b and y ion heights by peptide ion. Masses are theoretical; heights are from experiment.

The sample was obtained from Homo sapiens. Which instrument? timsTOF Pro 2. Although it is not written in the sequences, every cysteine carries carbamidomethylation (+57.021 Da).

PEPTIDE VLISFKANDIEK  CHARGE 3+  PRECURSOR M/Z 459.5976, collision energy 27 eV
1. 276.155:33 = y2
2. 389.239:39 = y3
3. 409.224:50 = y7 2+
4. 413.276:24 = b4
5. 482.759:49 = y8 2+
6. 504.266:44 = y4
7. 526.275:66 = y9 2+
8. 582.817:100 = y10 2+
9. 618.309:68 = y5
10. 639.359:20 = y11 2+
11. 689.346:33 = y6
12. 817.441:36 = y7
13. 964.510:26 = y8
14. 1051.542:69 = y9

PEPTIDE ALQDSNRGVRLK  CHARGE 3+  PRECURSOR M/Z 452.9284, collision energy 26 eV
1. 416.298:12 = y3
2. 428.214:19 = b4
3. 465.286:28 = y8 2+
4. 471.244:28 = b9 2+
5. 522.799:31 = y9 2+
6. 572.388:32 = y5
7. 586.828:100 = y10 2+
8. 643.370:35 = y11 2+

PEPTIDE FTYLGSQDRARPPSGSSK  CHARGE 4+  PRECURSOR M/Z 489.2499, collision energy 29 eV
1. 249.123:29 = b2
2. 321.177:29 = y3
3. 378.198:20 = y4
4. 412.187:33 = b3
5. 562.283:27 = y6
6. 659.336:67 = y7
7. 669.324:37 = b6
8. 686.850:34 = y13 2+
9. 715.361:100 = y14 2+
10. 771.903:46 = y15 2+
11. 788.897:25 = b14 2+
12. 853.434:52 = y16 2+
13. 886.474:27 = y9

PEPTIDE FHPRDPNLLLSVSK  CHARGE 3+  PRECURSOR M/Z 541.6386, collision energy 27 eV
1. 234.145:12 = y2
2. 285.135:27 = b2
3. 420.245:16 = y4
4. 432.709:17 = b7 2+
5. 485.800:8 = y9 2+
6. 489.251:16 = b8 2+
7. 533.329:22 = y5
8. 602.335:12 = b10 2+
9. 621.364:13 = y11 2+
10. 645.851:15 = b11 2+
11. 646.413:10 = y6
12. 653.315:13 = b5
13. 669.891:100 = y12 2+
14. 695.385:11 = b12 2+
15. 738.420:12 = y13 2+
16. 750.368:6 = b6
17. 759.497:8 = y7
18. 864.411:10 = b7
19. 873.540:7 = y8
20. 970.593:7 = y9
21. 977.495:13 = b8
22. 1085.620:1 = y10

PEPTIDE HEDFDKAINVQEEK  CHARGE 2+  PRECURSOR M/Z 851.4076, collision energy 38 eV
1. 382.136:69 = b3
2. 405.198:100 = y3
3. 533.257:71 = y4
4. 644.231:74 = b5
5. 746.368:65 = y6
6. 772.326:88 = b6
7. 843.363:37 = b7
8. 930.489:51 = y8
9. 1058.584:50 = y9
10. 1070.490:25 = b9
11. 1169.559:32 = b10
12. 1173.611:74 = y10
13. 1320.679:47 = y11
14. 1564.749:33 = y13